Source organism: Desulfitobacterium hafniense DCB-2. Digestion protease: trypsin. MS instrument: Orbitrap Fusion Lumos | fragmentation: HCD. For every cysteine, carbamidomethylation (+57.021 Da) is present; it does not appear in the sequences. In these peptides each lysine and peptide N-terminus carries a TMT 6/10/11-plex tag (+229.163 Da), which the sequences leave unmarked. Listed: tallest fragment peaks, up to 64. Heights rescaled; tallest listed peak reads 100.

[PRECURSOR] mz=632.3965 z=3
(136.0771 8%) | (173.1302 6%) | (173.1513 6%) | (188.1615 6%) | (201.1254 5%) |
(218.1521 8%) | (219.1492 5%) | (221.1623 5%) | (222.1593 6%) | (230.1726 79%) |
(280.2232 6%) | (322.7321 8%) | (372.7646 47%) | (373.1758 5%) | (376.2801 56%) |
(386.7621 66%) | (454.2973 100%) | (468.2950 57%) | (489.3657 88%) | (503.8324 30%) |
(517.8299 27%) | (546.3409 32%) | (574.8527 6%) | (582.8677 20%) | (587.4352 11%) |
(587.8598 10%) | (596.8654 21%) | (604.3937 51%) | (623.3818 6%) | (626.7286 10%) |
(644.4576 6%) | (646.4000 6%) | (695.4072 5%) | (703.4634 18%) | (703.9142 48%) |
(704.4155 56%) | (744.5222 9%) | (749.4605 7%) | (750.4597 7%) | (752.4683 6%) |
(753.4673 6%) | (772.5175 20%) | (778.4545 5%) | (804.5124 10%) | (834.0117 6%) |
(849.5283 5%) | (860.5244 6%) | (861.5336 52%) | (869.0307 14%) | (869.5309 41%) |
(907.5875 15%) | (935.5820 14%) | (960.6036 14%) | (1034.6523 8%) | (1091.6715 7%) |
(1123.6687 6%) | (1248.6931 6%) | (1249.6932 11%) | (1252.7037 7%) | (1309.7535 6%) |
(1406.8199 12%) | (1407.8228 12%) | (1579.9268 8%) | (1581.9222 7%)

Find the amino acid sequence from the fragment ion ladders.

For the precursor at m/z 632.3965 in charge state 3+, the neutral mass is 1894.168 Da.

y ions in order from the C-terminus, measured from water plus a proton (19.018):
y1 376.2801: +357.2623 = K(+229.16)
y2 489.3657: +113.0856 = L/I
y3 604.3937: +115.0280 = D
y4 703.4634: +99.0697 = V
y5 804.5124: +101.0490 = T
y6 861.5336: +57.0212 = G
y7 960.6036: +99.0700 = V
y8 1123.6687: +163.0651 = Y
Last y ion to MH+: 771.51 = an unresolved gap

b series, N-terminal residue first, counted from a proton (1.007):
b1 587.4352: +586.4279 = K(+229.16) with the terminal +229.16
b2 644.4576: +57.0224 = G
b3 772.5175: +128.0599 = Q
b4 935.5820: +163.0645 = Y
b5 1034.6523: +99.0703 = V
b6 1091.6715: +57.0192 = G
b? 1406.8199: +315.1484 = an unresolved gap
Last b -> MH+ - H2O (whole peptide): 470.34 = possibly K(+229.16) + L/I

The match is KGQYVGTVDIK (calculated mass 1894.150 Da). The mass differences alone cannot distinguish L from I.

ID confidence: 99%
Assignments: [(376.2801, "y_1"), (489.3657, "y_2"), (604.3937, "y_3"), (703.4634, "y_4"), (804.5124, "y_5"), (861.5336, "y_6"), (960.6036, "y_7"), (1123.6687, "y_8"), (587.4352, "b_1"), (644.4576, "b_2"), (322.7321, "b_2++"), (772.5175, "b_3"), (386.7621, "b_3++"), (935.5820, "b_4"), (468.2950, "b_4++"), (1034.6523, "b_5"), (517.8299, "b_5++"), (1091.6715, "b_6"), (546.3409, "b_6++"), (596.8654, "b_7++"), (646.4000, "b_8++"), (1406.8199, "b_9"), (703.9142, "b_9++"), (587.8598, "b_7-H2O++"), (695.4072, "b_9-NH3++"), (744.5222, "a_3"), (907.5875, "a_4"), (626.7286, "p-NH3+++"), (173.1302, "int(TV-CO)"), (201.1254, "int(TV)"), (373.1758, "int(GTVD)"), (136.0771, "Y immonium"), (230.1726, "tag ion"), (704.4155, "b_9++ isotope"), (1407.8228, "b_9 isotope")]